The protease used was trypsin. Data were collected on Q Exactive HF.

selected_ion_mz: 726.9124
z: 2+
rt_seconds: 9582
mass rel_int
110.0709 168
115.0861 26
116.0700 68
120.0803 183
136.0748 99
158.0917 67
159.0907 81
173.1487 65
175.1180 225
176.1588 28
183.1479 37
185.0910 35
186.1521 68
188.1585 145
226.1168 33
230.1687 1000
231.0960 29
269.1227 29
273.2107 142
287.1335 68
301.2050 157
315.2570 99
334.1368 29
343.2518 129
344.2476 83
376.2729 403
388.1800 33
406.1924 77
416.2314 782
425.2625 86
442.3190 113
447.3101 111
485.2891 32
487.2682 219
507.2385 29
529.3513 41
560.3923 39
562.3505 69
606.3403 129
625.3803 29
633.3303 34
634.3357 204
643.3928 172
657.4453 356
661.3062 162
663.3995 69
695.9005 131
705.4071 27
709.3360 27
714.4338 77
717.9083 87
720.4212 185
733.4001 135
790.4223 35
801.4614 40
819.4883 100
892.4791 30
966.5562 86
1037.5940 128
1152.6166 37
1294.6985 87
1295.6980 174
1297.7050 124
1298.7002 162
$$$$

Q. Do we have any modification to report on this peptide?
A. Yes - a TMT 6/10/11-plex tag on the N-terminus and a TMT 6/10/11-plex tag on K9.

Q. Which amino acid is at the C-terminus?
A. It is lysine (K).

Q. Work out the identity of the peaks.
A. 376.2729 y1 +K[TMT6plex], 562.3505 y2 +W, 663.3995 y3 +T, 720.4212 y4 +G, 819.4883 y5 +V, 966.5562 y6 +F, 1037.5940 y7 +A, 1152.6166 y8 +D, 301.2050 b1 +[TMT6plex]-A, 416.2314 b2 +D, 487.2682 b3 +A, 634.3357 b4 +F, 733.4001 b5 +V, 790.4223 b6 +G, 273.2107 a1, 606.3403 a4, 705.4071 a5, 717.9083 precursor-H2O²⁺, 334.1368 internal DAF, 120.0803 F immonium, 159.0907 W immonium, 230.1687 intact tag

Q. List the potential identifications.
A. [TMT6plex]-ADAFVGTWK[TMT6plex] 99%